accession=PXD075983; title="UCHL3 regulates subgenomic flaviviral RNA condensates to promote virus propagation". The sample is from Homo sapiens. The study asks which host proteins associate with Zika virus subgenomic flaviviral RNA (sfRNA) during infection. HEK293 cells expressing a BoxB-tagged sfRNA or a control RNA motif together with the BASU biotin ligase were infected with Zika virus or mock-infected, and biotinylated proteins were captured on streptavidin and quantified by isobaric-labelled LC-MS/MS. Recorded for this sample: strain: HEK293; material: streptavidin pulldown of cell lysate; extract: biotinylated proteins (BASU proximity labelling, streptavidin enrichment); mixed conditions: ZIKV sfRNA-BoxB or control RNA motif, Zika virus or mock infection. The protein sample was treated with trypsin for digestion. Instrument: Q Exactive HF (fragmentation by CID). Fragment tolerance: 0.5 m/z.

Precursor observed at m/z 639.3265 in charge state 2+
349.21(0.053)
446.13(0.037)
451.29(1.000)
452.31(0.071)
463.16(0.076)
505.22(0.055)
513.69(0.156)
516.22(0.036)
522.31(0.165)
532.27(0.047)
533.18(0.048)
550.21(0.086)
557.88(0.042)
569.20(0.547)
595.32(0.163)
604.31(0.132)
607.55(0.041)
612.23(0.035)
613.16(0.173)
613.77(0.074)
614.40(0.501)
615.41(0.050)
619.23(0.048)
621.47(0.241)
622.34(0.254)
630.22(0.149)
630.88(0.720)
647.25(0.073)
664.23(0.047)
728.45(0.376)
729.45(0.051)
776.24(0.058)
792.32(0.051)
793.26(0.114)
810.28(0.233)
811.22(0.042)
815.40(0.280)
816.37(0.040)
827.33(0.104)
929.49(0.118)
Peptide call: YANNSNYK[TMTpro]
Posterior probability: 99%
Other possibilities: n/a
Modifications: a TMTpro tag on K8
Chemical formula: C50[13C]7H85N13[15N]2O18
Theoretical neutral mass: 1276.6373 Da
Precursor mass error: +0.9 ppm
Bonds covered: 6 of 7
Measured neutral mass: 1276.638 Da
Peaks accounted for: {"451.29": "y1", "614.40": "y2", "728.45": "y3", "815.40": "y4", "810.28": "b7-NH3", "522.31": "y6++ or a5", "630.22": "prec-H2O++", "929.49": "y5", "827.33": "b7", "550.21": "b5", "463.16": "b4", "647.25": "b6-NH3", "452.31": "y1 iso1", "349.21": "b3", "729.45": "y3 iso1", "615.41": "y2 iso1", "533.18": "b5-NH3", "664.23": "b6", "532.27": "b5-H2O", "811.22": "b7-NH3 iso1", "557.88": "y7++", "816.37": "y4 iso1", "446.13": "b4-NH3"}